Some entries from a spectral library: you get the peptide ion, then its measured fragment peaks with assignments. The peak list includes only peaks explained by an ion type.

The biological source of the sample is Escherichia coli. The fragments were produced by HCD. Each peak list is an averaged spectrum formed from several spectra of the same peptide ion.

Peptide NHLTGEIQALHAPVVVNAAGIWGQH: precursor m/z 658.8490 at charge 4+
1077.579/14 [b10]
840.464/25 [b16++]
790.932/100 [b15++]
768.379/36 [y7]
741.397/86 [b14++]
732.886/13 [b14-NH3++]
697.341/61 [y6]
652.308/14 [b6]
643.336/62 [b12++]
607.819/21 [b11++]
528.233/15 [y4 M+1]
527.237/68 [y4]
466.243/13 [b4]
372.167/14 [int(WGQ)]
365.193/38 [b3]
341.156/35 [y3]
267.108/20 [y2-NH3]
252.109/68 [b2]
235.083/23 [b2-NH3]
214.118/20 [int(VN)]
185.128/14 [int(AL)]
159.092/25 [immonium W]
156.077/67 [y1]
Estimated probability: 99%

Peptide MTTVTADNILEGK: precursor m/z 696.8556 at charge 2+
1160.616/26 [y11]
1059.567/24 [y10]
960.499/100 [y9]
859.452/37 [y8]
788.415/24 [y7]
673.388/16 [y6]
446.261/39 [y4]
415.201/13 [b4-H2O]
402.161/8 [int(TADN)]
334.143/12 [b3]
333.176/27 [y3]
316.132/96 [b3-H2O]
315.166/21 [y3-H2O]
233.095/36 [b2]
215.085/44 [b2-H2O]
205.100/46 [a2]
204.134/39 [y2]
203.103/8 [int(TT)]
185.092/20 [int(TT-H2O)]
147.113/10 [y1]
130.086/9 [y1-NH3]
129.102/17 [y1-H2O]
104.053/31 [immonium M]
102.055/7 [immonium E]
Estimated probability: 99%

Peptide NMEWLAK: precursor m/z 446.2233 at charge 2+
646.355/28 [y5]
628.345/12 [y5-H2O]
517.313/46 [y4]
429.206/12 [int(EWL)]
411.202/12 [int(EWL-H2O)]
375.133/7 [b3]
331.233/36 [y3]
246.090/16 [b2]
229.064/20 [b2-NH3]
218.150/85 [y2]
218.096/50 [a2]
201.123/8 [y2-NH3]
200.139/12 [y2-H2O]
159.092/27 [immonium W]
147.113/61 [y1]
130.086/30 [y1-NH3]
129.102/56 [y1-H2O]
104.053/36 [immonium M]
102.055/11 [immonium E]
87.056/44 [a1]
86.097/100 [immonium L/I]
84.081/29 [immonium K-NH3]
84.045/36 [immonium E-H2O]
Estimated probability: 99%